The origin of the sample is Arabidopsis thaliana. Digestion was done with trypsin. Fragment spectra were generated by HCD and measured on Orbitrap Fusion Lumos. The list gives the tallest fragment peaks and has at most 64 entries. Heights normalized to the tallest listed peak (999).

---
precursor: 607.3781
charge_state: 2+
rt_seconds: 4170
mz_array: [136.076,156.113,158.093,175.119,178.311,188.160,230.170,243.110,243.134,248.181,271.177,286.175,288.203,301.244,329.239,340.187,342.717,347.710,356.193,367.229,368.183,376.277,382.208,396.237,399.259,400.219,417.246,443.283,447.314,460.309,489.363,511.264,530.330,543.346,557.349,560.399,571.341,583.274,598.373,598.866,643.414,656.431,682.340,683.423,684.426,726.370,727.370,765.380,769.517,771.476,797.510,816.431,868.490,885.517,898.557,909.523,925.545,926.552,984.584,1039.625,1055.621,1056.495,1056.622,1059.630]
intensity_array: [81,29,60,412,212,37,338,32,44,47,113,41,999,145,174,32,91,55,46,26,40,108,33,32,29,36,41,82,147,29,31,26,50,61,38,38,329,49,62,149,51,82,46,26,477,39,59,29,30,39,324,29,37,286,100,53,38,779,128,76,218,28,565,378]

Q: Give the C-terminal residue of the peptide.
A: The residue is arginine (R).

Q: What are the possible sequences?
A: [TMT6plex]-VNQLIEIR
Probability correct: 99%
Next best: none close

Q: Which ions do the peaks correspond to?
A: 288.20 (y2) | 926.55 (b6) | 684.43 (b4) | 175.12 (y1) | 230.17 (cleaved tag) | 571.34 (b3) | 797.51 (b5) | 885.52 (y7) | 329.24 (b1) | 598.87 (p-NH3++) | 301.24 (a1) | 271.18 (y2-NH3) | 898.56 (a6) | 443.28 (b2) | 656.43 (a4) | 598.37 (p-H2O++) | 543.35 (a3) | 158.09 (y1-NH3) | 909.52 (b6-NH3) | 643.41 (y5) | 530.33 (y4) | 356.19 (int(NQL)) | 243.13 (int(IE)) | 417.25 (y3) | 771.48 (y6) | 868.49 (y7-NH3) | 400.22 (y3-NH3) | 243.11 (int(NQ)) | 769.52 (a5)

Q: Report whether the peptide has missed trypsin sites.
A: Zero missed sites.